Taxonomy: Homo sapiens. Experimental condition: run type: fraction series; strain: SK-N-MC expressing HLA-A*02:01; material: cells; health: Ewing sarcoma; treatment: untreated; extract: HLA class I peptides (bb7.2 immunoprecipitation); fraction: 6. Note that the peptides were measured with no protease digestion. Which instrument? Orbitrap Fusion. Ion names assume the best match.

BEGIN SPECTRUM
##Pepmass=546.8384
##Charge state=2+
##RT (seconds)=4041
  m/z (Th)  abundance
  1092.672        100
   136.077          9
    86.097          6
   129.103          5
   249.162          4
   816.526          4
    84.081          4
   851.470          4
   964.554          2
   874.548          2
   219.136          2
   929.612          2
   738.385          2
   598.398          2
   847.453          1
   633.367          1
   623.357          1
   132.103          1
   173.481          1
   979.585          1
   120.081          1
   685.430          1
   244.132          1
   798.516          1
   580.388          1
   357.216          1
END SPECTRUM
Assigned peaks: 84.081 Imm-K-NH3, 86.097 Imm-L/I, 132.103 y1, 136.077 Imm-Y, 219.136 y2, 249.162 a2, 357.216 internal-LDK, 633.367 b5, 798.516 y7-H2O, 816.526 y7, 874.548 b7, 929.612 y8, 1092.672 prec
Proposed sequence: YLDKLKISL
Confidence: 0.98
Mods: none | Calculated monoisotopic mass: 1091.6590 Da | Error: +2.9 ppm | Cleavages seen: 5 of 8 | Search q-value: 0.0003 | From protein: MPN domain-containing protein (MPND, Q8N594) | Organism: Homo sapiens | Order not fixed by the main ion series: D3-L5, K6-I7